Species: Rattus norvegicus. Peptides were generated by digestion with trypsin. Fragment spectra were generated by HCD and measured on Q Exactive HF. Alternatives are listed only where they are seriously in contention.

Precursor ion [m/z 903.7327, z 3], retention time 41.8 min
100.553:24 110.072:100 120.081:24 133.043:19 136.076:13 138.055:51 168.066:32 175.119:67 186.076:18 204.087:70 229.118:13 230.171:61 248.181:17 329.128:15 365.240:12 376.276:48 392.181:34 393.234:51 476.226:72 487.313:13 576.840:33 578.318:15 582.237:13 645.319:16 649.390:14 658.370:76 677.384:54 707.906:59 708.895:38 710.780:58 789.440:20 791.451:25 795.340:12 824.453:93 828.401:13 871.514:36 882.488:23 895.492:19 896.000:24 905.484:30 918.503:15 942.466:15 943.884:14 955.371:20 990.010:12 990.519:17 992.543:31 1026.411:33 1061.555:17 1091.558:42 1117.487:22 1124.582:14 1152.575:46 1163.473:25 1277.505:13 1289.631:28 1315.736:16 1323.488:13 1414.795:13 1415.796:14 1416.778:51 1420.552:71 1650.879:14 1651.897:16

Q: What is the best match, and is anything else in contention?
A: [TMT6plex]-GFSGVFPAC[Carbamidomethyl]HPC[Carbamidomethyl]HAC[Carbamidomethyl]FGDWDR
ID confidence: 99%

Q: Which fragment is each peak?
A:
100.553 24 ?
110.072 100 immonium H
120.081 24 immonium F
133.043 19 immonium C(cam)
136.076 13 ?
138.055 51 ?
168.066 32 ?
175.119 67 y(1)
186.076 18 ?
204.087 70 ?
229.118 13 ?
230.171 61 intact tag
248.181 17 ?
329.128 15 internal-PAC[Carbamidomethyl]
365.240 12 ?
376.276 48 ?
392.181 34 ?
393.234 51 ?
476.226 72 y(3)
487.313 13 ?
576.840 33 ?
578.318 15 b(4)
582.237 13 y(9)++
645.319 16 b(10)++
649.390 14 a(5)
658.370 76 ?
677.384 54 b(5)
707.906 59 ?
708.895 38 ?
710.780 58 y(11)++
789.440 20 ?
791.451 25 ?
795.340 12 y(6)
824.453 93 b(6)
828.401 13 ?
871.514 36 ?
882.488 23 ?
895.492 19 ?
896.000 24 ?
905.484 30 ?
918.503 15 ?
942.466 15 ?
943.884 14 ?
955.371 20 y(7)
990.010 12 ?
990.519 17 ?
992.543 31 b(8)
1026.411 33 y(8)
1061.555 17 ?
1091.558 42 ?
1117.487 22 b(18)++
1124.582 14 a(9)
1152.575 46 b(9)
1163.473 25 y(9)
1277.505 13 ?
1289.631 28 b(10)
1315.736 16 ?
1323.488 13 ?
1414.795 13 ?
1415.796 14 ?
1416.778 51 ?
1420.552 71 y(11)
1650.879 14 ?
1651.897 16 ?

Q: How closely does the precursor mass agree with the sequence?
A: Since the calculated m/z is 903.7297, the error works out to +3.3 ppm.